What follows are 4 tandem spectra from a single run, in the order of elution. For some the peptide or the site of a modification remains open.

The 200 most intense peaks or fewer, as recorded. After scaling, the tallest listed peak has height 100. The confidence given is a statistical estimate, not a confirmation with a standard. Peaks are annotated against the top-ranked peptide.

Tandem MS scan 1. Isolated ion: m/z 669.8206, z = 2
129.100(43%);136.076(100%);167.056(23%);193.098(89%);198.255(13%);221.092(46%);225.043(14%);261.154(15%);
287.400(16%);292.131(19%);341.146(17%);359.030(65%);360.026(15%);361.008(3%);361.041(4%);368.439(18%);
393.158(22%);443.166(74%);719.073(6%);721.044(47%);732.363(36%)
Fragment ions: 136.076 imm Y, 193.098 a_2, 221.092 b_2, 261.154 y_2, 292.131 b_3, 732.363 y_7
Plausible peptides:
* GYASDIGTNAQNK | 90%
Explained intensity: 45%
Cleavages seen: 4 of 12
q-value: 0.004
Order not fixed by the main ion series: G1-Y2, S4-I6, G7-Q11, N12-K13

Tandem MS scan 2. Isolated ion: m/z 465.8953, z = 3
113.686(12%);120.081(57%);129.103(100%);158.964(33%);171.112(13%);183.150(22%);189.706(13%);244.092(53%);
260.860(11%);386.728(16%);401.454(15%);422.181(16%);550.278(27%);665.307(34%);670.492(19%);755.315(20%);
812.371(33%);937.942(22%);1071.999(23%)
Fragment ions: 120.081 imm F, 129.103 y_1-H2O, 171.112 b_2, 244.092 internal-GDA, 550.278 y_4, 665.307 y_5, 812.371 y_6
Plausible peptides:
* IGVGDAAFDSC(+57.02)RK | 90%
Explained intensity: 59%
Cleavages seen: 4 of 12
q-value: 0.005
Order not fixed by the main ion series: I1-G2, V3-A7, S10-K13

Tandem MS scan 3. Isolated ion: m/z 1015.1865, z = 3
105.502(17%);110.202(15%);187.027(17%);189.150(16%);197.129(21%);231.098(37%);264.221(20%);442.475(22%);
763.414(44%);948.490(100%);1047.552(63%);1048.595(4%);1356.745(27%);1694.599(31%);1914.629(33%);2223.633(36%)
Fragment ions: 197.129 internal-PV, 231.098 b_2, 763.414 y_7, 948.490 y_9, 1047.552 y_10, 1356.745 y_13
Plausible peptides:
* TEVTTEVNPHYTVSEPVIVGQPASVYAR | 60%
* other | 40%

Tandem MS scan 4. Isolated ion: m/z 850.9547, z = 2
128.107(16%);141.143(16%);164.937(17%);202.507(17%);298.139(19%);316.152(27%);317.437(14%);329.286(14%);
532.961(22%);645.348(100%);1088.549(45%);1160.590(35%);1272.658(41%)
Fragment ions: 298.139 b_3-H2O, 316.152 b_3, 645.348 y_5, 1088.549 y_10, 1272.658 y_12
Plausible peptides:
* VTDLLAGSLADGWNIR | 90%
Explained intensity: 60%
Cleavages seen: 4 of 15
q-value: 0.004
Order not fixed by the main ion series: V1-D3, L5-A6, G7-D11, G12-R16

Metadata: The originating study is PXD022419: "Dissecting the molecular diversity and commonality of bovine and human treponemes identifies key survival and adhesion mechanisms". Conditions of this sample: material: cell pellet. Proteolysis: trypsin. MS used: Q Exactive.